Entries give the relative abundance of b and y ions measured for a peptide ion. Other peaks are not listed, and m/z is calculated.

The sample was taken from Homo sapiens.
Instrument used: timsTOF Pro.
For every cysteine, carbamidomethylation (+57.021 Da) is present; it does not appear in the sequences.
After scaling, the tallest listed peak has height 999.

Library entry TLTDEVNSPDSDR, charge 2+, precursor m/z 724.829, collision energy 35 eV
- 492.205: 714 "y4"
- 560.256: 487 "b5"
- 589.258: 814 "y5"
- 659.325: 537 "b6"
- 676.290: 714 "y6"
- 790.333: 999 "y7"
- 860.400: 378 "b8"
- 889.401: 479 "y8"
- 1018.444: 403 "y9"
- 1133.471: 596 "y10"
- 1234.518: 638 "y11"

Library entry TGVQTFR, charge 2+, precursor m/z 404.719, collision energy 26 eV
- 386.203: 257 "b4"
- 423.235: 369 "y3"
- 487.251: 357 "b5"
- 551.294: 999 "y4"
- 650.362: 349 "y5"
- 707.383: 613 "y6"

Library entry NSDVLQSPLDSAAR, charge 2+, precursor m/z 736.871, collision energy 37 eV
- 317.109: 404 "b3"
- 317.193: 999 "y3"
- 404.225: 404 "y4"
- 416.178: 609 "b4"
- 519.252: 302 "y5"
- 529.262: 385 "b5"
- 632.336: 409 "y6"
- 657.320: 283 "b6"
- 729.389: 609 "y7"
- 744.352: 239 "b7"
- 816.421: 872 "y8"
- 944.480: 989 "y9"
- 1057.564: 687 "y10"
- 1156.632: 380 "y11"

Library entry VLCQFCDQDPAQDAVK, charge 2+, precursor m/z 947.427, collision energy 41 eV
- 373.190: 529 "b3"
- 432.245: 999 "y4"
- 560.304: 722 "y5"
- 631.341: 562 "y6"
- 648.317: 520 "b5"
- 728.394: 764 "y7"
- 808.348: 932 "b6"
- 843.421: 747 "y8"
- 923.375: 588 "b7"
- 1051.434: 92 "b8"
- 1086.506: 420 "y10"
- 1166.460: 487 "b9"
- 1246.537: 428 "y11"
- 1393.605: 378 "y12"
- 1521.664: 529 "y13"

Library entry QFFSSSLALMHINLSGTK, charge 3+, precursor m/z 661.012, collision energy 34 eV
- 248.160: 491 "y2"
- 392.214: 543 "y4"
- 423.203: 584 "b3"
- 435.246: 917 "y8^2"
- 500.766: 532 "y9^2"
- 557.308: 666 "y10^2"
- 592.826: 999 "y11^2"
- 619.341: 397 "y6"
- 649.368: 397 "y12^2"
- 692.884: 526 "y13^2"
- 732.425: 806 "y7"
- 736.401: 397 "y14^2"
- 779.917: 742 "y15^2"
- 853.451: 917 "y16^2"
- 869.484: 538 "y8"
- 926.985: 555 "y17^2"
- 1000.524: 298 "y9"
- 1113.609: 491 "y10"
- 1184.646: 374 "y11"

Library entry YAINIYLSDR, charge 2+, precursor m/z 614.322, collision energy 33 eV
- 235.108: 382 "b2"
- 377.178: 458 "y3"
- 462.235: 525 "b4"
- 490.262: 416 "y4"
- 653.325: 697 "y5"
- 738.382: 306 "b6"
- 766.409: 432 "y6"
- 880.452: 999 "y7"
- 993.536: 323 "y8"
- 1064.573: 222 "y9"